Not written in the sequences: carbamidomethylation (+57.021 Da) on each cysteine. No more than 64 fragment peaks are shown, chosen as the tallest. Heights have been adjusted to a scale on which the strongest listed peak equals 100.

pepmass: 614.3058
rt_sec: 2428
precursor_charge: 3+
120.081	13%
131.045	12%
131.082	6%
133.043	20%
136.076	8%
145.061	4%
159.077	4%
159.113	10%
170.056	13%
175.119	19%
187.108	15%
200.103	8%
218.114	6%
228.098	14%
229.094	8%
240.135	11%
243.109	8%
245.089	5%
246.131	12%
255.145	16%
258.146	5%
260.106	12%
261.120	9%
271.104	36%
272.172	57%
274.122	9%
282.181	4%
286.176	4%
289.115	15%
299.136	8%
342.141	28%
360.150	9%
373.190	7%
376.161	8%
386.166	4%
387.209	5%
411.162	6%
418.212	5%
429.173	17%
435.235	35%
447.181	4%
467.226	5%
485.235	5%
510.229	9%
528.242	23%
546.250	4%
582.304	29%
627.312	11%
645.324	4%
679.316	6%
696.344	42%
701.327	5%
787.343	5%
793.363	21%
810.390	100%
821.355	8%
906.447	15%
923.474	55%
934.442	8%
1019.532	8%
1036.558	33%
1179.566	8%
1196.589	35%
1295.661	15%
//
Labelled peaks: 120.081 -> Imm-F | 131.045 -> b1 | 131.082 -> int GT-CO | 133.043 -> Imm-C(cam) | 136.076 -> Imm-Y | 159.077 -> int GT | 159.113 -> int SV-CO | 170.056 -> b2-H2O | 175.119 -> y1 | 187.108 -> int SV | 229.094 -> int NN | 240.135 -> int ASV-H2O | 255.145 -> y2-NH3 | 258.146 -> int ASV | 260.106 -> int VC | 261.120 -> a3 | 271.104 -> b3-H2O | 272.172 -> y2 | 274.122 -> int CL | 286.176 -> int SVV | 289.115 -> b3 | 342.141 -> b4-H2O | 360.150 -> b4 | 373.190 -> int VCL | 376.161 -> int NNF | 387.209 -> int CLL | 418.212 -> y3-NH3 | 429.173 -> b5-H2O | 435.235 -> y3 | 447.181 -> b5 | 528.242 -> b6-H2O | 546.250 -> b6 | 582.304 -> y4 | 627.312 -> b7-H2O | 645.324 -> b7 | 679.316 -> y5-NH3 | 696.344 -> y5 | 787.343 -> b8-H2O | 793.363 -> y6-NH3 | 810.390 -> y6 | 906.447 -> y7-NH3 | 923.474 -> y7 | 1019.532 -> y8-NH3 | 1036.558 -> y8 | 1179.566 -> y9-NH3 | 1196.589 -> y9 | 1295.661 -> y10
Candidate: [+43.0058]-SGTASVVCLLNNFYPR
Confidence: 0.90
Other possibilities: n/a
PTMs: carbamylation on the N-terminus
Chemical formula: C80H125N23O25S
Calculated monoisotopic mass: 1839.8938 Da
Mass error: +1.0 ppm
Explained intensity: 87%
Backbone bonds with an ion: 14 of 15
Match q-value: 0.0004

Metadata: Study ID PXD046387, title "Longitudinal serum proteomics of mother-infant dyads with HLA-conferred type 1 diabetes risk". Organism of origin: Homo sapiens. Recorded for this sample: material: cord blood serum; clinical group: HLA-conferred type 1 diabetes risk; time: birth. The digest was prepared with trypsin. Mass spectrometer: Q Exactive HF. Fragmentation method: HCD.